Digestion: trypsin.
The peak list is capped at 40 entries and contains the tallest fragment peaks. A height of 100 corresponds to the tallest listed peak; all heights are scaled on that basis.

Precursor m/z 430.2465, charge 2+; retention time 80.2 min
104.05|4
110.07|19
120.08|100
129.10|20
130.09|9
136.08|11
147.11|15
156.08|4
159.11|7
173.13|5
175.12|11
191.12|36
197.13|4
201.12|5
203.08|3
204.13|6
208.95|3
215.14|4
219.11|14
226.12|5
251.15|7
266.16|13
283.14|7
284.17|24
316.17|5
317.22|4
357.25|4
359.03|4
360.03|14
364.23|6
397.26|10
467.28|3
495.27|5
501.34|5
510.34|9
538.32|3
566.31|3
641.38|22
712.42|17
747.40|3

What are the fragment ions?
| m/z | ion |
|---|---|
| 147.11 | y1 |
| 284.17 | y2 |
| 397.26 | y3 |
| 510.34 | y4 |
| 641.38 | y5 |
| 712.42 | y6 |
| 219.11 | b2 |
| 129.10 | y1-H2O |
| 130.09 | y1-NH3 |
| 266.16 | y2-H2O |
| 191.12 | a2 |
| 203.08 | int. AM |
| 251.15 | int. LH |
| 316.17 | int. AML |
| 364.23 | int. LLH |
| 495.27 | int. MLLH |
| 104.05 | immonium M |
| 110.07 | immonium H |
| 120.08 | immonium F |

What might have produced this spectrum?
FAMLLHK
Confidence: 99%
Runners-up: none

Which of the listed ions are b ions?
b2.

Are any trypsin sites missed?
Missed cleavages: none.